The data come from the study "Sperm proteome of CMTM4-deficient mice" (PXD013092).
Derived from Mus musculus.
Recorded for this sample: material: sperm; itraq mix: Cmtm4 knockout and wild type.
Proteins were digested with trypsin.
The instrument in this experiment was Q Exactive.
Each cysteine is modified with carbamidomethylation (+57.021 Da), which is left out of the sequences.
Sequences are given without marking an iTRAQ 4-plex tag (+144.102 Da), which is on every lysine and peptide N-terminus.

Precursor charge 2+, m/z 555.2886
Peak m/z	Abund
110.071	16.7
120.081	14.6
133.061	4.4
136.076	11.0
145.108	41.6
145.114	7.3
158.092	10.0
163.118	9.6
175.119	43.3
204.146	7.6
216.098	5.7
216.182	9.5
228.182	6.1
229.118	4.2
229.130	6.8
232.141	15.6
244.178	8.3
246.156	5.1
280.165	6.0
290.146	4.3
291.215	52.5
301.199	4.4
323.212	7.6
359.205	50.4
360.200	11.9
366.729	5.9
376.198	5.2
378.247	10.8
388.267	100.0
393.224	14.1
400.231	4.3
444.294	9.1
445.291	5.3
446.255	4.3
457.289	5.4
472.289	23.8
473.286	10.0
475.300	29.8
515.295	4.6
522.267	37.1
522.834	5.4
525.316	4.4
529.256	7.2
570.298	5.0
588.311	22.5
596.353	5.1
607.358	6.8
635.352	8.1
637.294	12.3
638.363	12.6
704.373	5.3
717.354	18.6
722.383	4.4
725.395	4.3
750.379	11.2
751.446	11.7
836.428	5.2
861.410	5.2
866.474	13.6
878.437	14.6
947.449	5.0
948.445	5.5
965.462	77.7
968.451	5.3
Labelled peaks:
175.12 y1 +R
246.16 y2 +A
393.22 y3 +F
522.27 y4 +E
637.29 y5 +D
750.38 y6 +L
878.44 y7 +Q
232.14 b1 +S
360.20 b2 +Q
473.29 b3 +L
588.31 b4 +D
717.35 b5 +E
158.09 y1-NH3
229.13 y2-NH3
376.20 y3-NH3
861.41 y7-NH3
570.30 b4-H2O
204.15 a1
445.29 a3
120.08 imm. F
145.11 whole tag
Leading candidate: SQLDEFAR
Estimated confidence: confident, 99%
Mods: only the fixed ones | Molecular formula: C45[13C]3H76N13[15N]O16 | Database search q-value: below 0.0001 | Protein match: Dynein, axonemal, heavy chain 10 (Dnah10, D3YYQ8) | Position in protein: 1312-1319 | Species: Mus musculus | Observed mass: 1108.563 Da